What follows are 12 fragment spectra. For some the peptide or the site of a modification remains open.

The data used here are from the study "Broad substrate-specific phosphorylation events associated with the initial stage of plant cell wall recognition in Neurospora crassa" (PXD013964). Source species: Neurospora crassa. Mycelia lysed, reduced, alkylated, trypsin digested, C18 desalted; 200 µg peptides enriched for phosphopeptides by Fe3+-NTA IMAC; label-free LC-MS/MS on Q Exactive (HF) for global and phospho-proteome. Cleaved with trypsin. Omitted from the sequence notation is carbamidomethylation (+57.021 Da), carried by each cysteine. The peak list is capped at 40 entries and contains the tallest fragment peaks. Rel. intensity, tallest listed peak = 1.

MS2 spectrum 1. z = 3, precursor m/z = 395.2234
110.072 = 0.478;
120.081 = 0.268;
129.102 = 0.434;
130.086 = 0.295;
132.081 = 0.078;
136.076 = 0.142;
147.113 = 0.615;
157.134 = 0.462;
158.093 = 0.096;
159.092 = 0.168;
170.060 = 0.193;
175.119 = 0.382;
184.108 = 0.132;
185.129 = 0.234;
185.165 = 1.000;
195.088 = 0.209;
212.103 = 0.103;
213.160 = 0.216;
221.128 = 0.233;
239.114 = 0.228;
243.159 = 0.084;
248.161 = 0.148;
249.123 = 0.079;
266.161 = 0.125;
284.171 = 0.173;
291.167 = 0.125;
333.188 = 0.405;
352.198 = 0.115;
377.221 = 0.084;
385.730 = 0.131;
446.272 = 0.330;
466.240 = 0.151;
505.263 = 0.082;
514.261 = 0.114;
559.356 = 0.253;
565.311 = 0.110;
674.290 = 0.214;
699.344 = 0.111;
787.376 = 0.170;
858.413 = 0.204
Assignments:
y1: 147.113
y2: 284.171
y4: 514.261
y5: 674.290
y6: 787.376
y7: 858.413
b2: 213.160
y1-H2O: 129.102
y1-NH3: 130.086
y2-H2O: 266.161
y4-NH3++: 249.123
a2: 185.165
immonium H: 110.072
Ranking:
- LVIALCSE(me)HK: high
Modified residues: methylation on E8
Intensity explained: 45%
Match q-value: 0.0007
From protein: 40S ribosomal protein S12 (NCU06432, Q7RV74)

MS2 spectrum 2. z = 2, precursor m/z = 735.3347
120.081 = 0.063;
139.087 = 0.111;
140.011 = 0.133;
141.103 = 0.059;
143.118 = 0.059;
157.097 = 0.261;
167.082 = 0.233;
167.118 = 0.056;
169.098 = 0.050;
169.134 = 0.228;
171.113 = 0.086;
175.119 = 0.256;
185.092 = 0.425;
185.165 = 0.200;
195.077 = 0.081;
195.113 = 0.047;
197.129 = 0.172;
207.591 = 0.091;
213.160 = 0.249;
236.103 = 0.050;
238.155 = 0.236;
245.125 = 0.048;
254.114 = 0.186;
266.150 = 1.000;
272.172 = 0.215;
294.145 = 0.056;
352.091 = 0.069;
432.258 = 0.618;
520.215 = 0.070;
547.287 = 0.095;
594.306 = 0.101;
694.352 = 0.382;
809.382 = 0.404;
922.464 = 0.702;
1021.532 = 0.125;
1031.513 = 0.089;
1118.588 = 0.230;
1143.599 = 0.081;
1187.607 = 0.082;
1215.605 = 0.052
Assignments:
y1: 175.119
y4: 432.258
y5: 547.287
y6: 694.352
y7: 809.382
y8: 922.464
y9: 1021.532
y10: 1118.588
b2: 185.092
b3: 352.091
y2-NH3: 245.125
y11-H3PO4: 1187.607
y11-H3PO4++: 594.306
b2-H2O: 167.082
b3-H3PO4: 254.114
a2: 157.097
int GL-CO: 143.118
int PV-CO: 169.134
int GL: 171.113
int VI-CO: 185.165
int PV: 197.129
int VI: 213.160
immonium F: 120.081
Ranking:
- SPS(ph)PVIDFDGLSR: very high
Modified residues: phosphorylation on S3
Intensity explained: 68%
From protein: GTP cyclohydrolase 1 (gch-1, P51599)

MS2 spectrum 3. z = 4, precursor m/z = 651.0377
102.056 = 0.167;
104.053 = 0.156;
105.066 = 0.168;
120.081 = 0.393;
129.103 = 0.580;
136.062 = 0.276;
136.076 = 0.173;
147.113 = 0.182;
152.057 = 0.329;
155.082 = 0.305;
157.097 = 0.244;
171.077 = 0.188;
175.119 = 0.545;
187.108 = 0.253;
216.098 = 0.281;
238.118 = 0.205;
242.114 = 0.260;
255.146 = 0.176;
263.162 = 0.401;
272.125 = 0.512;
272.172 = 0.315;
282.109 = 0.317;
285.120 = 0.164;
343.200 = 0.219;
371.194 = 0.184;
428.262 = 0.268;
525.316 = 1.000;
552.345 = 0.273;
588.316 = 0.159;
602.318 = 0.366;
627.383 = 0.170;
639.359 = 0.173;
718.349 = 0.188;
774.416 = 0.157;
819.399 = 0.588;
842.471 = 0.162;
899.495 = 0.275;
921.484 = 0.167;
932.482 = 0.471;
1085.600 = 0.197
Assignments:
y1: 175.119
y2: 272.172
y4: 428.262
y5: 525.316
y5++: 263.162
y6: 639.359
y2-NH3: 255.146
b2-H3PO4: 171.077
b3-H3PO4: 242.114
immonium M: 104.053
immonium F: 120.081
Ranking:
- TS(ph)AATMSSNPGTPPFS(ph)PGLNPGVPR picked at isotope +1: very low
- TS(ph)AATMSSNPGT(ph)PPFSPGLNPGVPR picked at isotope +1: very low
- TSAATMSSNPGT(ph)PPFS(ph)PGLNPGVPR picked at isotope +1: very low
- TS(ph)AATMSS(ph)NPGTPPFSPGLNPGVPR picked at isotope +1: very low
Too few site-determining ions to place the modification firmly.

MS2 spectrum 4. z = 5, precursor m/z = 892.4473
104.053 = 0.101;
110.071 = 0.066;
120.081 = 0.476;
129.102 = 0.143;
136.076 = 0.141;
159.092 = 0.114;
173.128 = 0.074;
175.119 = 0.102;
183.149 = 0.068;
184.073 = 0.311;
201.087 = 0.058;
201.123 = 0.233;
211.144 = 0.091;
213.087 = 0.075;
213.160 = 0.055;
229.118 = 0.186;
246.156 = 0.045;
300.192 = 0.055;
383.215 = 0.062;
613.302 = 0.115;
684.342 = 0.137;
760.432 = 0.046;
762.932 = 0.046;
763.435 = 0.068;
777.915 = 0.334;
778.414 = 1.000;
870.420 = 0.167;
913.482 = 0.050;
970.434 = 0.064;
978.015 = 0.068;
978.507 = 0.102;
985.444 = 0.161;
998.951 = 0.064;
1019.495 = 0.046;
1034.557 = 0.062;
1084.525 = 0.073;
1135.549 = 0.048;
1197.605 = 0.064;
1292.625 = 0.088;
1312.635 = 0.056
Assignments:
y1: 175.119
y2: 246.156
y3: 383.215
y5: 613.302
y6: 684.342
y7: 870.420
y8: 985.444
y9: 1084.525
y10: 1197.605
y11: 1312.635
y17++: 970.434
y18++: 998.951
b2: 201.087
b17++: 913.482
b18++: 978.015
b19++: 1034.557
int PI-CO: 183.149
int DL-CO: 201.123
int PI: 211.144
int PD: 213.087
int IV: 213.160
int DL: 229.118
immonium M: 104.053
immonium H: 110.071
immonium F: 120.081
immonium Y: 136.076
immonium W: 159.092
Ranking:
- AETPGIKNPIVDLYGKEEILFMGPDENTADLVDWATEHAR picked at isotope +3: high
Modified residues: none
Intensity explained: 56%
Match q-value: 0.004
From protein: NAD-specific glutamate dehydrogenase (gdh-1, P00365)

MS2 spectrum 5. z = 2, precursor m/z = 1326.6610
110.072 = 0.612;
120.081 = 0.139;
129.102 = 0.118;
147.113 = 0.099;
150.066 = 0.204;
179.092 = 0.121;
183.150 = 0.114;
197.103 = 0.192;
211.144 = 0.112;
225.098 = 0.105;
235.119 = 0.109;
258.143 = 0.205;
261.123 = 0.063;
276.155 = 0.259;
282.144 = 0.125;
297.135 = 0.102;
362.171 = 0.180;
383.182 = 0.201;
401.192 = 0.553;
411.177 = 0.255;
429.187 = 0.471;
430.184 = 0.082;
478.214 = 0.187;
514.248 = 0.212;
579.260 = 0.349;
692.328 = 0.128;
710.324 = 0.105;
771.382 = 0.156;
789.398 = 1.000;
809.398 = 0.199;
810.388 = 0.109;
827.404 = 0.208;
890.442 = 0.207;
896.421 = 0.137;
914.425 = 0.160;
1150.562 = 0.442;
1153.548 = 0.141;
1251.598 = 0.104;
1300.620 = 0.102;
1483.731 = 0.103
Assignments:
y1: 147.113
y2: 276.155
y4: 478.214
y5: 579.260
y7: 789.398
y8: 890.442
y10: 1150.562
y11: 1251.598
b4: 429.187
b8: 827.404
b9: 914.425
b12: 1153.548
b13: 1300.620
y1-H2O: 129.102
y2-H2O: 258.143
y7-H2O: 771.382
b4-H2O: 411.177
b7-H2O: 710.324
b8-H2O: 809.398
b9-H2O: 896.421
a4: 401.192
int PL-CO: 183.150
int SH-CO: 197.103
int PL: 211.144
int SH: 225.098
int HP: 235.119
int PY: 261.123
int TPY: 362.171
int PLTSD: 514.248
immonium H: 110.072
immonium F: 120.081
Ranking:
- GFSHPTTVSPAAFVTPYTPLTSDEK picked at isotope +2: very high
Modified residues: none
Intensity explained: 86%
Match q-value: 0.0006
From protein: Curved DNA-binding protein (NCU00422, U9W548)

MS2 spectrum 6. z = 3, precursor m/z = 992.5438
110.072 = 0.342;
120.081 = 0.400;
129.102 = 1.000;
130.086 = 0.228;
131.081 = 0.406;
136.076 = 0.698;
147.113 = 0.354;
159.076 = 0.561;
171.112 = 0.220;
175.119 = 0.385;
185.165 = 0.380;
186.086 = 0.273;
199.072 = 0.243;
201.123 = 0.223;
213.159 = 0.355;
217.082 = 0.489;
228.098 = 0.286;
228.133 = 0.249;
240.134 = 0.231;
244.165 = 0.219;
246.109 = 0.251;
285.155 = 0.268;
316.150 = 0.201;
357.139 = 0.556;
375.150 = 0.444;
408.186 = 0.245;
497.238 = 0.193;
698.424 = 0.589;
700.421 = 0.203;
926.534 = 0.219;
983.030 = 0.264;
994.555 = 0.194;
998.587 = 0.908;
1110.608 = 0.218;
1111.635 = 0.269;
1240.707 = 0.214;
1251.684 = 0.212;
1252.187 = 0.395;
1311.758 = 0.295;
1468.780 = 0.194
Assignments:
y1: 147.113
y9: 998.587
y12: 1240.707
y13: 1311.758
y20++: 994.555
y26++: 1251.684
b2: 159.076
b3: 246.109
b4: 375.150
y1-H2O: 129.102
y1-NH3: 130.086
b3-H2O: 228.098
b4-H2O: 357.139
a2: 131.081
int AGG: 186.086
int SEV: 316.150
immonium H: 110.072
y26++ iso1: 1252.187
Ranking:
- SASEVSGTGLVHAGANLLAGGKPIQVAETLK: high
Modified residues: none
Intensity explained: 51%
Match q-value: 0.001
From protein: Cytochrome b-c1 complex subunit 2, mitochondrial (ucr-1, O60044)
Specificity: one end was not made by the enzyme

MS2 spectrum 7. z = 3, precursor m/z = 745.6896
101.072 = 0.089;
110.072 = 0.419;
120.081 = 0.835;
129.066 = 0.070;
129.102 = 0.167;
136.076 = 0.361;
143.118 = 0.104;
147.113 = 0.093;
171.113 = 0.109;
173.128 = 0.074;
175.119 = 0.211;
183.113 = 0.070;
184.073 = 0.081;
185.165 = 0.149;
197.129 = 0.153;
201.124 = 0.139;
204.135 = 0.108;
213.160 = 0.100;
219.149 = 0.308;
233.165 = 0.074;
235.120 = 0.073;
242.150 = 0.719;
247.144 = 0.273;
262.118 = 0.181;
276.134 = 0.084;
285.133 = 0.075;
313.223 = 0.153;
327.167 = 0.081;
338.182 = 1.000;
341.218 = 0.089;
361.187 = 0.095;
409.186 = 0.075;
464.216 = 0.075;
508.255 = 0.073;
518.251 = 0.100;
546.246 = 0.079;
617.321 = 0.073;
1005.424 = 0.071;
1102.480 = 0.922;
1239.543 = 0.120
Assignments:
y1: 175.119
y2: 338.182
y8: 1005.424
y9: 1102.480
y10: 1239.543
b2: 129.066
b3: 242.150
b4: 341.218
a2: 101.072
a4: 313.223
int GL-CO: 143.118
int GL: 171.113
int LV-CO: 185.165
int LV: 213.160
int VF-CO: 219.149
int HP: 235.120
int VF: 247.144
int FH: 285.133
immonium H: 110.072
immonium F: 120.081
immonium Y: 136.076
Ranking:
- AGLVFVFN(deam)FHPSNSYTDYR: low
- AGLVFVFNFHPSNSYTDYR picked at isotope +1: very low
Either deamidation, or the instrument picked a heavier isotope.
From protein: 1,4-alpha-glucan-branching enzyme (NCU05429, V5IQZ6)

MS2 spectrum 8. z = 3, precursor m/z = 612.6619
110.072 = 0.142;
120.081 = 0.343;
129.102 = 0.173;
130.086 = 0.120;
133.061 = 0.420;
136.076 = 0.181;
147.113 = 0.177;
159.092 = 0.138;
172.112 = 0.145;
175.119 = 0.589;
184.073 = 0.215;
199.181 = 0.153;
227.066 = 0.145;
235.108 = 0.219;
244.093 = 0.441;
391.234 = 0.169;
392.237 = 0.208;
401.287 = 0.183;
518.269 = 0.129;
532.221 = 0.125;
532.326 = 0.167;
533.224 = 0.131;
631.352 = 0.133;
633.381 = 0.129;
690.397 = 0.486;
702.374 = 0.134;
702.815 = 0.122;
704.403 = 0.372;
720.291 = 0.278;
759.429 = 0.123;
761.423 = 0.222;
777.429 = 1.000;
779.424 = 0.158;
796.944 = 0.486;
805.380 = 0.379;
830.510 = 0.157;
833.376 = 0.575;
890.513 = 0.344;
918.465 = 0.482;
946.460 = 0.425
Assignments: nothing assigned
Ranking: no confident match

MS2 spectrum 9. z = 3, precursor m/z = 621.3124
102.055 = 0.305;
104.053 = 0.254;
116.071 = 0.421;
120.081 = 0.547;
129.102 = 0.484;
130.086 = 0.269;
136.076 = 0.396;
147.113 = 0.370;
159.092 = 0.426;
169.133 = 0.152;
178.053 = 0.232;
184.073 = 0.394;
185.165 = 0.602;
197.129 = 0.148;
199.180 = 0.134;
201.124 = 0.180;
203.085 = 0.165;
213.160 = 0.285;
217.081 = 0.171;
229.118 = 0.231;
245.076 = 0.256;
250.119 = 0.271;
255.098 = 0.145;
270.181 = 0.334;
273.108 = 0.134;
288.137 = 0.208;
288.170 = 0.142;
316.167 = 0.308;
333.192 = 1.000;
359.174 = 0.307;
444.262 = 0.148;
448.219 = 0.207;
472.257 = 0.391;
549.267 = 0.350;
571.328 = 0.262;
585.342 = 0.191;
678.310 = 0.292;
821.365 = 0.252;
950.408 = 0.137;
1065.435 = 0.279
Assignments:
y1: 147.113
y2: 333.192
y3: 448.219
y4: 549.267
y5: 678.310
y6: 821.365
y7: 950.408
y8: 1065.435
b2: 213.160
b3: 270.181
b6: 571.328
y1-H2O: 129.102
y1-NH3: 130.086
y2-NH3: 316.167
a2: 185.165
int LD-CO: 201.124
int MA: 203.085
int TD: 217.081
int LD: 229.118
int DE: 245.076
int EE(me)-H2O: 255.098
int EE(me): 273.108
int GVM: 288.137
int GVMA: 359.174
immonium E: 102.055
immonium M: 104.053
immonium W: 159.092
Ranking:
- VLGVMALLDEE(me)ETDWK: high
Modified residues: methylation on E11
Intensity explained: 70%
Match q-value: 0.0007
From protein: Inorganic pyrophosphatase (ipp-1, Q6MVH7)

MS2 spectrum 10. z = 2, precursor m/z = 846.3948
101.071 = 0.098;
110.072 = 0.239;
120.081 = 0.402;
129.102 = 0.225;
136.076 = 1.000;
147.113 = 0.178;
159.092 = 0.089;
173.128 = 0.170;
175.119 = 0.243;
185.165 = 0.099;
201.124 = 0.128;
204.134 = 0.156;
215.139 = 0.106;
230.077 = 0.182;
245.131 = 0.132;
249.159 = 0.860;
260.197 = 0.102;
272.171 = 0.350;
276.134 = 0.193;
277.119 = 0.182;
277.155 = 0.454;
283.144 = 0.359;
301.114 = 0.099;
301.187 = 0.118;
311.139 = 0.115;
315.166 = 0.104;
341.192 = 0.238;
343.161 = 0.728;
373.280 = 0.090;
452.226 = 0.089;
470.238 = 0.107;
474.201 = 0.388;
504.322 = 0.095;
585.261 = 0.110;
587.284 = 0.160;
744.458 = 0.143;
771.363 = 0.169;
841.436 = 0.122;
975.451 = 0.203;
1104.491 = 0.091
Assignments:
y1: 147.113
y2: 204.134
y3: 341.192
y4: 470.238
y5: 585.261
y7: 771.363
y9: 975.451
y10: 1104.491
b2: 277.155
b4: 587.284
y1-H2O: 129.102
y4-H2O: 452.226
a2: 249.159
int FE: 277.119
int YF-CO: 283.144
int YF: 311.139
immonium H: 110.072
immonium F: 120.081
immonium Y: 136.076
Ranking:
- YIYFEGFSVDEHGK picked at isotope +1: very high
Modified residues: none
Intensity explained: 59%
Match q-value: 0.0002
From protein: Formamidase (NCU02361, V5IMK5)

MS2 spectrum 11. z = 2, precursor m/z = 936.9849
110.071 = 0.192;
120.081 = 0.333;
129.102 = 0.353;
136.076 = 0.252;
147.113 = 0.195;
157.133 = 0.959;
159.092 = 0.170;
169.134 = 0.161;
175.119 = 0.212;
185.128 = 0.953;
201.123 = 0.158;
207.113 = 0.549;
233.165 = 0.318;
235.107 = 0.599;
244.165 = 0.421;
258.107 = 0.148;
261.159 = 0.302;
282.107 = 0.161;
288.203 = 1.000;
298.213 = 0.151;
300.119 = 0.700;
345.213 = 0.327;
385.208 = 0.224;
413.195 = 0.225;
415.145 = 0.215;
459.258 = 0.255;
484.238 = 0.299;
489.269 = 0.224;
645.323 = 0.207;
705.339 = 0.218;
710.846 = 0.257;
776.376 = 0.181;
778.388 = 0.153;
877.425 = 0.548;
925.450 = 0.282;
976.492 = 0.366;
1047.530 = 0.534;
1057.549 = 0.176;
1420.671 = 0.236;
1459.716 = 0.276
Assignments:
y1: 147.113
y2: 244.165
y5: 489.269
y7: 705.339
y8: 776.376
y9: 877.425
y10: 976.492
y11: 1047.530
y15: 1459.716
b2: 185.128
b3: 298.213
y1-H2O: 129.102
y4-NH3: 385.208
a2: 157.133
int DPS-H2O: 282.107
int DPS: 300.119
int DPSD: 415.145
int PSDIA: 484.238
Ranking:
- ALLDPSDIAVTATDSSAPK picked at isotope +1: very high
Modified residues: none
Intensity explained: 52%
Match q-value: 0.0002
From protein: HTH APSES-type domain-containing protein (NCU06560, Q7S9H5)

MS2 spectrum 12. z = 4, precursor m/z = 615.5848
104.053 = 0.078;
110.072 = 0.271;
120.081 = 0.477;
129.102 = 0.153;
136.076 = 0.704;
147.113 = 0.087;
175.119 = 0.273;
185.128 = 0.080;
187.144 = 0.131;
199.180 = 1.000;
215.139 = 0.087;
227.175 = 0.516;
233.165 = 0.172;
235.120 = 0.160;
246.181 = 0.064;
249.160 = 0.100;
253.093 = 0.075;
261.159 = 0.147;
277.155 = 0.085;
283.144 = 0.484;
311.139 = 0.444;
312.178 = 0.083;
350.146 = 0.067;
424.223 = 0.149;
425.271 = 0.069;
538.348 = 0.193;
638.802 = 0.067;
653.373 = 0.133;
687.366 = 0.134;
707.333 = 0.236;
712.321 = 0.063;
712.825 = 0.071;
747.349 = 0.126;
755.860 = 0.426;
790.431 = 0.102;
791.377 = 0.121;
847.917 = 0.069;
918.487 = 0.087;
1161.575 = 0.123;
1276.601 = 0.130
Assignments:
y1: 175.119
y2: 312.178
y4: 538.348
y5: 653.373
y6: 790.431
y7: 918.487
y9: 1161.575
y10: 1276.601
y10++: 638.802
y11++: 707.333
y12++: 755.860
y13++: 791.377
y14++: 847.917
b2: 227.175
y12-NH3++: 747.349
a2: 199.180
int LA: 185.128
int FI-CO: 233.165
int PH: 235.120
int IY-CO: 249.160
int HD: 253.093
int FI: 261.159
int IY: 277.155
int YF-CO: 283.144
int YF: 311.139
int PHD: 350.146
int IYF: 424.223
immonium H: 110.072
immonium F: 120.081
immonium Y: 136.076
Ranking:
- IIYFIILAPHDNEQHDLLHR picked at isotope +2: very high
Modified residues: none
Intensity explained: 88%
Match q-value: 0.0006
From protein: 26S proteasome non-ATPase regulatory subunit 12 (rpn-5, Q7SH78)